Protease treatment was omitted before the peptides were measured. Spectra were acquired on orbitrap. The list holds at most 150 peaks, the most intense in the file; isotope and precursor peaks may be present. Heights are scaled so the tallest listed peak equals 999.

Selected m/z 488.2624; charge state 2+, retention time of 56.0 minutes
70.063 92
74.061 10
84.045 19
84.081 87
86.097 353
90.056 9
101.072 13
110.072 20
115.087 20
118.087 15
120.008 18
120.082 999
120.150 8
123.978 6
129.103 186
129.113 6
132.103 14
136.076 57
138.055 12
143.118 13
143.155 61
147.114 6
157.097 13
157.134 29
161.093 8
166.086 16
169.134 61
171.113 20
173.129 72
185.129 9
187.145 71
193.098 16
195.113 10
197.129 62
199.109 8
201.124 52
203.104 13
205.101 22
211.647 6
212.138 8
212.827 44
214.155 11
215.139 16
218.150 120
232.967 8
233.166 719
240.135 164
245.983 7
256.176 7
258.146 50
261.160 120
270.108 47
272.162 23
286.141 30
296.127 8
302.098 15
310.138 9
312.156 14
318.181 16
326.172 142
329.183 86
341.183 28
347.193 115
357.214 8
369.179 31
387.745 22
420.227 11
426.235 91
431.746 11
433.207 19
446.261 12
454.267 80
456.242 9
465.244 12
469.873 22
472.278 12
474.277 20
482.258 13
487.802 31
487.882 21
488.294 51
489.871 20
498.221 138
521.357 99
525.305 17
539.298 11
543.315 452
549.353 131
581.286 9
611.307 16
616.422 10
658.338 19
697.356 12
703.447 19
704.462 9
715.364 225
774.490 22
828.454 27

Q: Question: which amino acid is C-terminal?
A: A, that is, alanine.

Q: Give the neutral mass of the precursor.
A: Using (m/z − 1.00728) × 2, the mass is 974.510 Da.

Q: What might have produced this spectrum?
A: FLGDPVEKA
Conf.: 99%

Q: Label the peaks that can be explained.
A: 84.05 (immonium E-H2O); 84.08 (immonium K-NH3); 86.10 (immonium L/I); 90.06 (y1); 120.08 (immonium F); 143.12 (internal LG-CO); 169.13 (internal PV-CO); 171.11 (internal LG); 197.13 (internal PV); 201.12 (y2-NH3); 218.15 (y2); 233.17 (a2); 240.14 (internal EK-H2O); 258.15 (internal EK); 261.16 (b2); 270.11 (internal GDP); 272.16 (y5++); 286.14 (internal LGD); 312.16 (internal DPV); 318.18 (b3); 326.17 (internal PVE); 329.18 (y3-H2O); 347.19 (y3); 357.21 (internal VEK); 369.18 (internal GDPV); 433.21 (b4); 446.26 (y4); 454.27 (internal PVEK); 525.31 (y5-H2O); 543.32 (y5); 658.34 (y6); 697.36 (y7-H2O); 715.36 (y7); 828.45 (y8)

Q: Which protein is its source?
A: EF-hand calcium-binding domain-containing protein 14 (EFCAB14, O75071), residues 414 to 422.

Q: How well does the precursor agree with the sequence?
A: The computed m/z is 488.2609; the error is therefore +3.0 ppm.

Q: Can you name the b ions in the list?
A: b2, b3 and b4.